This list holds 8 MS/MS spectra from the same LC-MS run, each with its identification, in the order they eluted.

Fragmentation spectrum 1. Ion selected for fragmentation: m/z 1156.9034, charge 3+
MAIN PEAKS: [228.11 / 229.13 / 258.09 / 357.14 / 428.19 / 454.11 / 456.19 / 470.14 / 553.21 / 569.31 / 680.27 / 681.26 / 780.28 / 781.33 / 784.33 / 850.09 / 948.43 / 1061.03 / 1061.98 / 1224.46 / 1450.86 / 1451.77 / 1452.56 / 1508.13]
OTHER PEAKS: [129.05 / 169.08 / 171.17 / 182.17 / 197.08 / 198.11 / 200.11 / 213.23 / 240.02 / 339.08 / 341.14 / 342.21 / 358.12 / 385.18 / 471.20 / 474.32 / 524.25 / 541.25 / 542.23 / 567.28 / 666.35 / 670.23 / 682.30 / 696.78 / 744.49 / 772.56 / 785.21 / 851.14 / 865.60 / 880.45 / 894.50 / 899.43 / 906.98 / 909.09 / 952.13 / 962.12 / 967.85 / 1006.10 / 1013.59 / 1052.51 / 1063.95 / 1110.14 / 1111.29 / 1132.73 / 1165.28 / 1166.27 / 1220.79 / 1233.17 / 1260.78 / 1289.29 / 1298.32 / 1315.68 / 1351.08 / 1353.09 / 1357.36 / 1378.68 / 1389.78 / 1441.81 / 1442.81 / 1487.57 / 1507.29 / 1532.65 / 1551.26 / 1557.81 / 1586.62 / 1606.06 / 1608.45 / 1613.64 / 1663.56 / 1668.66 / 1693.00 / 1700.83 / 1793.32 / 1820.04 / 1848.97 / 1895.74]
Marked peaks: 474.32 (y4) | 670.23 (y6) | 784.33 (y7) | 899.43 (y8) | 1315.68 (y12) | 1668.66 (y15) | 948.43 (y17++) | 1061.03 (y19++) | 1224.46 (y22++) | 1353.09 (y24++) | 1450.86 (y26++) | 1507.29 (y27++) | 229.13 (b2) | 357.14 (b3) | 456.19 (b4) | 569.31 (b5) | 666.35 (b6) | 894.50 (b8) | 129.05 (y1-H2O) | 258.09 (y2-NH3) | 385.18 (y3-H2O) | 1441.81 (y26-H2O++) | 339.08 (b3-H2O) | 1557.81 (b14-NH3) | 428.19 (a4) | 358.12 (b3 M+1)
Matches:
1. VEQVLPVEQVQVPEPEHSELGMDDNPVAQQK, 99%
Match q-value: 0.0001

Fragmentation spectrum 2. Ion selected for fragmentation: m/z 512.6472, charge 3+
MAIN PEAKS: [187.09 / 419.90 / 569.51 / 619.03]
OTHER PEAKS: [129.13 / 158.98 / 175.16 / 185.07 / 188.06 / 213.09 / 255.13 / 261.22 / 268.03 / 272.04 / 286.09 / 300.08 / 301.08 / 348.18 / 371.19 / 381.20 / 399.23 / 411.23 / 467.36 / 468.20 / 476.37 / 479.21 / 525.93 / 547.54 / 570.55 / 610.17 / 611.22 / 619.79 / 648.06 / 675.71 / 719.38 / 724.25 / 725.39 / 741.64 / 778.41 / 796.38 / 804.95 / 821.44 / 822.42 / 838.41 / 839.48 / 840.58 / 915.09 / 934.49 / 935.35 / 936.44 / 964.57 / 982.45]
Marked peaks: 175.16 (y1) | 838.41 (y7) | 419.90 (y7++) | 476.37 (y8++) | 525.93 (y9++) | 569.51 (y10++) | 619.03 (y11++) | 675.71 (y12++) | 187.09 (b2) | 300.08 (b3) | 399.23 (b4) | 255.13 (y2-NH3) | 821.44 (y7-NH3) | 467.36 (y8-H2O++) | 158.98 (a2) | 411.23 (y7-NH3++ or y7-H2O++) | 822.42 (y7-NH3 M+1) | 839.48 (y7 M+1)
Matches:
1. DALVSVLPTIRVPR, 99%
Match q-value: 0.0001

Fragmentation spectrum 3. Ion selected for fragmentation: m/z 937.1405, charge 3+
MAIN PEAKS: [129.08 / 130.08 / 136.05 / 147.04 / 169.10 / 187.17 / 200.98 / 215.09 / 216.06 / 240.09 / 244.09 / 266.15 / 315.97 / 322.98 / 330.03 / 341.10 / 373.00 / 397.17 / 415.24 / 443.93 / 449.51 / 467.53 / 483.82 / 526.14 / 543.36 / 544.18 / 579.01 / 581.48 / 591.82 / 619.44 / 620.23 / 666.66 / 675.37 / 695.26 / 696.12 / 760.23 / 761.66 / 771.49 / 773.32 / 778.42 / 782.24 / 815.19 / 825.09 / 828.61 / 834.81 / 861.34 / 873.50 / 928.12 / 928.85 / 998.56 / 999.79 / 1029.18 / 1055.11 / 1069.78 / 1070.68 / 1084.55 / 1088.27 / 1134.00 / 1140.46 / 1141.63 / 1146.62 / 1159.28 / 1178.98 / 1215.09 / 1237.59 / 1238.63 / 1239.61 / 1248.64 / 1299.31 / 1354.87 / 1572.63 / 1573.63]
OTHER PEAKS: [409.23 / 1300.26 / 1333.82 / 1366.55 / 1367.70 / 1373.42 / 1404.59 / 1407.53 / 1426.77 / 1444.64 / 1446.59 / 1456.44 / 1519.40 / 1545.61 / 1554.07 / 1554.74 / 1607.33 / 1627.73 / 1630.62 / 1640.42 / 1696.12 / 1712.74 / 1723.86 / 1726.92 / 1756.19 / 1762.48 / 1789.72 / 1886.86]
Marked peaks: 147.04 (y1) | 543.36 (y5) | 998.56 (y10) | 1140.46 (y12) | 1237.59 (y13) | 619.44 (y13++) | 1627.73 (y16) | 1354.87 (y25++) | 215.09 (b2) | 415.24 (b4) | 591.82 (b10++) | 1444.64 (b12) | 1572.63 (b13) | 129.08 (y1-H2O) | 397.17 (b4-H2O) | 760.23 (b7-H2O) | 1554.74 (b13-H2O) | 1723.86 (b15-NH3) | 187.17 (a2) | 1712.74 (a15) | 1134.00 (b21++ or y21++) | 136.05 (imm. Y) | 1141.63 (y12 M+1) | 1573.63 (b13 M+1)
Matches:
1. TLAEEAYFEKDFQPAAGNGNLPSVLK, 99%
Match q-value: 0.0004; Source protein: DNA mismatch repair protein (XELAEV_18026119mg, A0A974HIR2); Residues: 615-640

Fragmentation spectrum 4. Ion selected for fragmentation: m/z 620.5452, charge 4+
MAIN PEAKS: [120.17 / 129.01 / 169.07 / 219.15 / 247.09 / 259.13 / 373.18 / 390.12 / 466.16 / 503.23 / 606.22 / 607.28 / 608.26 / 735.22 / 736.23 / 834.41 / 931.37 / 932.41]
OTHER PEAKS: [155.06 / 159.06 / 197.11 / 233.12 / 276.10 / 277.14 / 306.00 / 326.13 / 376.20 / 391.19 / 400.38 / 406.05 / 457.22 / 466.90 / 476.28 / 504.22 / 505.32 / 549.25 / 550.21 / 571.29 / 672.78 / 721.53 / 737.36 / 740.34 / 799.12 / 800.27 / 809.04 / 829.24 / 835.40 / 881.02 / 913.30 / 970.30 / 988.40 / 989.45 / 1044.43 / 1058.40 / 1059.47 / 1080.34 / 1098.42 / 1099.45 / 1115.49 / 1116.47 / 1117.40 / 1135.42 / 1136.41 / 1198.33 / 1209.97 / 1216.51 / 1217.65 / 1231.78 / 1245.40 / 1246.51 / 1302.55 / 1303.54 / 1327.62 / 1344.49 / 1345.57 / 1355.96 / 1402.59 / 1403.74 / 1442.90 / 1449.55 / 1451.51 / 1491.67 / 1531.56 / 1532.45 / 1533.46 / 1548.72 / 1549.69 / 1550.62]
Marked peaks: 276.10 (y2) | 390.12 (y3) | 503.23 (y4) | 606.22 (y5) | 735.22 (y6) | 834.41 (y7) | 931.37 (y8) | 466.16 (y8++) | 988.40 (y9) | 1135.42 (y10) | 247.09 (b2) | 376.20 (b3) | 1058.40 (b8) | 1115.49 (b9) | 1216.51 (b10) | 1344.49 (b11) | 672.78 (b11++) | 1491.67 (b12) | 1548.72 (b13) | 259.13 (y2-NH3) | 373.18 (y3-NH3) | 913.30 (y8-H2O) | 970.30 (y9-H2O) | 1246.51 (y11-NH3) | 1098.42 (b9-NH3) | 219.15 (a2) | 120.17 (imm. F) | 607.28 (y5 M+1) | 736.23 (y6 M+1) | 835.40 (y7 M+1) | 932.41 (y8 M+1) | 989.45 (y9 M+1) | 1345.57 (b11 M+1) | 1549.69 (b13 M+1)
Matches:
1. VFEEYKDFGTQFGPVECLNTR, 99%
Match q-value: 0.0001; Source protein: Pyruvate carboxylase (pc.L, A0A974D4L2); Residues: 1015-1035

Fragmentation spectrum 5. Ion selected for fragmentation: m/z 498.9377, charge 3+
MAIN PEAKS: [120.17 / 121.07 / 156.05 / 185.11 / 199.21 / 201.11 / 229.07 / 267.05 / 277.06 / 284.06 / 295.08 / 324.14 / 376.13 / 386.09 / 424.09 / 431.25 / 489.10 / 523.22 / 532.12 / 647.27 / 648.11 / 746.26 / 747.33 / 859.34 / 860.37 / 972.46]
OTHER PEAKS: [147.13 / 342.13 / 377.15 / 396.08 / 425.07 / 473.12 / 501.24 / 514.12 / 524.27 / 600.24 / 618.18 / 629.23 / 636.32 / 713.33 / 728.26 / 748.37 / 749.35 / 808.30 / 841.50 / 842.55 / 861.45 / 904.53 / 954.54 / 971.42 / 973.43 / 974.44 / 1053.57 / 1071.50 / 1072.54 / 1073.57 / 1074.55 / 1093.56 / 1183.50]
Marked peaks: 147.13 (y1) | 284.06 (y2) | 431.25 (y3) | 532.12 (y4) | 647.27 (y5) | 324.14 (y5++) | 746.26 (y6) | 859.34 (y7) | 972.46 (y8) | 1071.50 (y9) | 295.08 (b2) | 424.09 (b3) | 523.22 (b4) | 636.32 (b5) | 749.35 (b6) | 514.12 (y4-H2O) | 629.23 (y5-H2O) | 728.26 (y6-H2O) | 954.54 (y8-H2O) | 1053.57 (y9-H2O) | 277.06 (b2-H2O) | 618.18 (b5-H2O) | 473.12 (b8-H2O++) | 267.05 (a2) | 396.08 (a3) | 120.17 (imm. F) | 425.07 (b3 M+1) | 524.27 (b4 M+1) | 648.11 (y5 M+1) | 747.33 (y6 M+1) | 860.37 (y7 M+1) | 973.43 (y8 M+1) | 1072.54 (y9 M+1)
Matches:
1. FFEVILVDTFHK, 99%
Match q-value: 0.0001; Source protein: Ribosomal protein L15 (rpl15.L, Q7ZWZ7); Residues: 129-140

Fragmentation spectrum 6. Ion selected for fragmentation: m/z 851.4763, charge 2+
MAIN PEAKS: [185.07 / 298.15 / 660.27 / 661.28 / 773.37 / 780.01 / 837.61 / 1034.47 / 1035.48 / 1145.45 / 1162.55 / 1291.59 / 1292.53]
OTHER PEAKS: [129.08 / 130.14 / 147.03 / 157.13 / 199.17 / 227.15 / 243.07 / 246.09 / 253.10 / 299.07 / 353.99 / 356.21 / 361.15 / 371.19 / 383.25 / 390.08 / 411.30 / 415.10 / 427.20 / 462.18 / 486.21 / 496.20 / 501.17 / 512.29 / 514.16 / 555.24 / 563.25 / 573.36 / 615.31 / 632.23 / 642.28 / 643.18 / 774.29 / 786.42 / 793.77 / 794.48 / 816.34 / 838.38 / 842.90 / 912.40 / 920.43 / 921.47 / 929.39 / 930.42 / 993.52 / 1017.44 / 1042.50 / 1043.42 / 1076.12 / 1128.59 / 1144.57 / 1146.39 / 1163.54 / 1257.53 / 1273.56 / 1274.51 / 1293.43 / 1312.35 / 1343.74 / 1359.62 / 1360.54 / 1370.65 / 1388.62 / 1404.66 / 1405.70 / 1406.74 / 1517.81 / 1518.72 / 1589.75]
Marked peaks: 147.03 (y1) | 246.09 (y2) | 361.15 (y3) | 462.18 (y4) | 563.25 (y5) | 660.27 (y6) | 773.37 (y7) | 920.43 (y8) | 1034.47 (y9) | 1162.55 (y10) | 1291.59 (y11) | 1404.66 (y12) | 185.07 (b2) | 298.15 (b3) | 411.30 (b4) | 929.39 (b8) | 1042.50 (b9) | 129.08 (y1-H2O) | 642.28 (y6-H2O) | 1017.44 (y9-NH3) | 1144.57 (y10-H2O) | 1145.45 (y10-NH3) | 1273.56 (y11-H2O) | 1274.51 (y11-NH3) | 912.40 (b8-NH3) | 157.13 (a2) | 383.25 (a4) | 512.29 (a5) | 661.28 (y6 M+1) | 774.29 (y7 M+1) | 921.47 (y8 M+1) | 1035.48 (y9 M+1) | 1146.39 (y10-NH3 M+1) | 1163.54 (y10 M+1) | 1292.53 (y11 M+1) | 1405.70 (y12 M+1)
Matches:
1. LALLEQNFLPTTDVK, 99%
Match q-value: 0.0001

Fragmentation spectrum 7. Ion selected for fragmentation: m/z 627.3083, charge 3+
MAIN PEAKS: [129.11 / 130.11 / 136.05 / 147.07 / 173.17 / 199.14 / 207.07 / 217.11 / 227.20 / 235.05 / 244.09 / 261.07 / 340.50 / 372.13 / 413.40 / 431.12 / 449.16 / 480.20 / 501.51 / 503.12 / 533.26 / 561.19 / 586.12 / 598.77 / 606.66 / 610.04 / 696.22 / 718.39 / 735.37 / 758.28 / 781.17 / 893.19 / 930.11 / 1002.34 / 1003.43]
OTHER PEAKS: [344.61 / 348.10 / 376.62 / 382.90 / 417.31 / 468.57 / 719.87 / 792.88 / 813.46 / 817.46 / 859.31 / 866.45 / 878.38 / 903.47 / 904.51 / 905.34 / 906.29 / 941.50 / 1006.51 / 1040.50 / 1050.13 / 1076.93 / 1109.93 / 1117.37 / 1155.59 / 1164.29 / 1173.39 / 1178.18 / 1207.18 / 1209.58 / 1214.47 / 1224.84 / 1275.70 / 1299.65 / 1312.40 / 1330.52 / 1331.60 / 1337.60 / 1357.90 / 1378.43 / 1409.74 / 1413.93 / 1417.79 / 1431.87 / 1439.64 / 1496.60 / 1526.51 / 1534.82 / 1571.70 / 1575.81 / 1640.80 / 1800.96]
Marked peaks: 147.07 (y1) | 480.20 (y4) | 758.28 (y6) | 905.34 (y7) | 1002.34 (y8) | 501.51 (y8++) | 1330.52 (y11) | 235.05 (b2) | 348.10 (b3) | 449.16 (b4) | 878.38 (b8) | 129.11 (y1-H2O) | 217.11 (b2-H2O) | 735.37 (b13-H2O++) | 207.07 (a2) | 136.05 (imm. Y) | 906.29 (y7 M+1) | 1003.43 (y8 M+1) | 1331.60 (y11 M+1)
Matches:
1. SFITTDVNPFYDSFVK, 99%
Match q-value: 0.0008; Source protein: Leucine--tRNA ligase, cytoplasmic (lars1.L, Q6AX83); Residues: 206-221

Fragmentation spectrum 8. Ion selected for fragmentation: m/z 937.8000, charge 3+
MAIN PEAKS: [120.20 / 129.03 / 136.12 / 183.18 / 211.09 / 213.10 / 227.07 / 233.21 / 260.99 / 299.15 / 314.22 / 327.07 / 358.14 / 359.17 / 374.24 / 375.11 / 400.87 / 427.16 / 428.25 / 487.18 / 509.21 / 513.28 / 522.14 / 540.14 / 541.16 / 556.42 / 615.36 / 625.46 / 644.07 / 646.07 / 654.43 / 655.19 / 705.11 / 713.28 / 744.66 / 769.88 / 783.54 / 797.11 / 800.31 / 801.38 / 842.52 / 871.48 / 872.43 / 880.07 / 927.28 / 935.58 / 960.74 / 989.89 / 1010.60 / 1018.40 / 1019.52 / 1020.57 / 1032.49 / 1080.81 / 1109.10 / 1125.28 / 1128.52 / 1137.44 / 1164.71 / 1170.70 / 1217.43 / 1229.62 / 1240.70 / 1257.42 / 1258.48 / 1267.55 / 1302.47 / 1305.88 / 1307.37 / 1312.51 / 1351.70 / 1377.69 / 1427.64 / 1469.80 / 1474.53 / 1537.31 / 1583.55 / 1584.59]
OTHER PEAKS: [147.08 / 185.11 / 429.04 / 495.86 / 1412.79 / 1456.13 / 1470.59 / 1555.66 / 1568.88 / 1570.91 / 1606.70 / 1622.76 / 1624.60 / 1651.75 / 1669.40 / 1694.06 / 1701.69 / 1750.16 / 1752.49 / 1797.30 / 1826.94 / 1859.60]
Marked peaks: 147.08 (y1) | 487.18 (y4) | 800.31 (y7) | 400.87 (y7++) | 871.48 (y8) | 1018.40 (y9) | 842.52 (y15++) | 1128.52 (b9) | 1257.42 (b10) | 1583.55 (b13) | 129.03 (y1-H2O) | 260.99 (y2 or b2) | 374.24 (y3 or b3) | 872.43 (y8 M+1) | 1019.52 (y9 M+1) | 1258.48 (b10 M+1)
Matches:
1. FIIDGWHQMEPDNPLFAPSELLNK, 90%
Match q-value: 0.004; Source protein: Hydroxyacyl-coenzyme A dehydrogenase, mitochondrial (hadh.L, Q7T0N8); Residues: 271-294

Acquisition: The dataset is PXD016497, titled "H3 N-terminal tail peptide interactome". This sample is of Xenopus laevis origin. Recorded for this sample: material: egg extract; extract: biotinylated H3.3 N-terminal tail peptide pull-down, streptavidin beads. Digest: trypsin. Spectra were acquired by HCD fragmentation; the instrument was Orbitrap Fusion. Fragment tolerance: 0.5 m/z.